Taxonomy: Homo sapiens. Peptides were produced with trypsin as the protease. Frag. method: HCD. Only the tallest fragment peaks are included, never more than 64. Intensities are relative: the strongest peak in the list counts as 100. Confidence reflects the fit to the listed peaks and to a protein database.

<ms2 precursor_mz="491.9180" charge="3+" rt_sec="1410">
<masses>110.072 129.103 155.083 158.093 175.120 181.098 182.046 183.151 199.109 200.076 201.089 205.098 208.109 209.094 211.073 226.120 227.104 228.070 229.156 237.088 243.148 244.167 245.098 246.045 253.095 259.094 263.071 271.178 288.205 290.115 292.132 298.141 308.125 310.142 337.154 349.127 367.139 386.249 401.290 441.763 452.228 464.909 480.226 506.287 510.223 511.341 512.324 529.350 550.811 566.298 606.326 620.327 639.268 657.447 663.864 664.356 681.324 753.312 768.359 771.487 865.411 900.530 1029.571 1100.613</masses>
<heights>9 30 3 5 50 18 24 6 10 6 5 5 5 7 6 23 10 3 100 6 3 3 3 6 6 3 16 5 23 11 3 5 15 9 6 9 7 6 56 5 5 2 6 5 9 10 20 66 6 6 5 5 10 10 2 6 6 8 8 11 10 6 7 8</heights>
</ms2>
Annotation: 158.09: y1-NH3; 175.12: y1; 181.10: b2-CH4SO; 245.10: b2; 271.18: y2-NH3; 288.21: y2; 298.14: int. PEA; 310.14: b3-CH4SO; 386.25: y6++; 401.29: y3; 441.76: y7-H2O++; 506.29: y8-H2O++; 510.22: b5-CH4SO; 511.34: y4-H2O; 512.32: y4-NH3; 529.35: y4; 550.81: y9++; 606.33: y10-H2O++; 639.27: b6-CH4SO; 657.45: y5; 663.86: y11++; 753.31: b7-CH4SO; 771.49: y6; 900.53: y7; 1029.57: y8; 1100.61: y9
Likeliest peptide: M(ox)PEAEENKQIIR, probability 0.99
Modifications: oxidation on M1; Calculated monoisotopic mass: 1472.7293 Da; Share of listed intensity explained: 48%; Source protein: G1/S-specific cyclin-D1 (CCND1, P24385); Position in protein: 168-179; Protein's organism: Homo sapiens; Precursor neutral mass: 1472.732 Da